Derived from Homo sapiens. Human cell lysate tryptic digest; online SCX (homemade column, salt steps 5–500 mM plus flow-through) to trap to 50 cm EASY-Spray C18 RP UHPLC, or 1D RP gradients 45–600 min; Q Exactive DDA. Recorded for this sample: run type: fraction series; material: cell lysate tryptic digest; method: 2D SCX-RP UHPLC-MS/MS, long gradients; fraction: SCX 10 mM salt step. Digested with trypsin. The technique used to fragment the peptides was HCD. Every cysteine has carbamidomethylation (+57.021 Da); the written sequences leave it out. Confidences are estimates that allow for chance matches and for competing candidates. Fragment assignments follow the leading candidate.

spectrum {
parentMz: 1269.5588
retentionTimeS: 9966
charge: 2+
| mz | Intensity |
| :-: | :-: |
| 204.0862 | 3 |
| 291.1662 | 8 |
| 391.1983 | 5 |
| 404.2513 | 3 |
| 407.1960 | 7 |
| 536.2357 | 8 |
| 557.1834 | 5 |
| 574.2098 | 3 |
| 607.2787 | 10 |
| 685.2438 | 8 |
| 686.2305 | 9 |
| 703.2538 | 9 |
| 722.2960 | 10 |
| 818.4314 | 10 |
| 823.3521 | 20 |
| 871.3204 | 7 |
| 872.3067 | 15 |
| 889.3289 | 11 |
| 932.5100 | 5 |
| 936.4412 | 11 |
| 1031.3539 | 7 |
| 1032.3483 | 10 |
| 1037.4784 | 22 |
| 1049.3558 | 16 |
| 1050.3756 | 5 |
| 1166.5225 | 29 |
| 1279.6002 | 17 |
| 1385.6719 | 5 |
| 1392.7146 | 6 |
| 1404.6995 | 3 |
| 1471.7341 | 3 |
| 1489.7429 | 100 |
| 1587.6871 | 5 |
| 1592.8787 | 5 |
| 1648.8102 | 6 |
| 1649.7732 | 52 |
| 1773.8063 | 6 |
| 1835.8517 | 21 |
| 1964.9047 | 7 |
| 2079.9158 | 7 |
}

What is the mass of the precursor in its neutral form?
The m/z less the proton mass (1.00728), all multiplied by 2, is 2537.103 Da.

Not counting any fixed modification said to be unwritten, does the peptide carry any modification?
Yes, the peptide carries deamidation on Q7.

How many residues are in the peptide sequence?
Residues: 22.

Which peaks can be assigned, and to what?
407.20 = y3 +MEK | 536.24 = y4 +E | 607.28 = y5 +A | 722.30 = y6 +D | 823.35 = y7 +T | 936.44 = y8 +L | 1037.48 = y9 +T | 1166.52 = y10 +E | 1279.60 = y11 +L | 1392.71 = y12 +L | 1489.74 = y13 +P | 1649.77 = y14 +C | 1835.85 = y15 +W | 1964.90 = y16 +Q[Deamidated] | 2079.92 = y17 +D | 574.21 = b6 | 703.25 = b7 +Q[Deamidated] | 889.33 = b8 +W | 1049.36 = b9 +C | 1471.73 = y13-H2O | 557.18 = b6-NH3 | 685.24 = b7-H2O | 686.23 = b7-NH3 | 871.32 = b8-H2O | 872.31 = b8-NH3 | 1031.35 = b9-H2O | 1032.35 = b9-NH3

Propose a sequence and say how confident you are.
NTGDADQ[Deamidated]WCPLLETLTDAEMEK - high, 99%

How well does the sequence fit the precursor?
Expected m/z 1269.5542; deviation +3.6 ppm.

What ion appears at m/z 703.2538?
m/z 703.2538 = b7; the first 7 residues (NTGDADQ), charge 1+.

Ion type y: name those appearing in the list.
y3, y4, y5, y6, y7, y8, y9, y10, y11, y12, y13, y14, y15, y16 and y17.

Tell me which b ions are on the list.
b6, b7, b8 and b9.